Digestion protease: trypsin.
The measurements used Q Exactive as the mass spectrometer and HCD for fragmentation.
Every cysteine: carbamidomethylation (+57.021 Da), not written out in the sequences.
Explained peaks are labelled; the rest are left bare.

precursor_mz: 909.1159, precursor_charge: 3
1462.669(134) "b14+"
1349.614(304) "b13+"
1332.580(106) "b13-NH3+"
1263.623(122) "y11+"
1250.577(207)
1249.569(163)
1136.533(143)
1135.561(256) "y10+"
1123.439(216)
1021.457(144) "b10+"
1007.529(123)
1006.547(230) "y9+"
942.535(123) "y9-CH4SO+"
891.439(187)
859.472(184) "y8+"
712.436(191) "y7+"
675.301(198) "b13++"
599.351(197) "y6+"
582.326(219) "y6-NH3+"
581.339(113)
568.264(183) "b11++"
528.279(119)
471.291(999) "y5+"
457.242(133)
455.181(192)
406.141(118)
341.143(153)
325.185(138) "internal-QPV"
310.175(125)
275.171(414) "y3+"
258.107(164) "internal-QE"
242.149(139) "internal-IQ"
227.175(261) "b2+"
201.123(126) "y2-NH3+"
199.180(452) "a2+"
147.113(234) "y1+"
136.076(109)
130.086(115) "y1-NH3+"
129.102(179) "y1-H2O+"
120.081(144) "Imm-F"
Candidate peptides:
- IINGGEHADNNVDIQEFM[Oxidation]IQPVGAK | 99%
PTMs: oxidation on M18
Molecular formula: C117H185N33O40S
Matched intensity: 74%
Cleavages seen: 13 of 24
Residues whose order the peaks leave open: N3-N10, V12-D13, P21-V22, G23-A24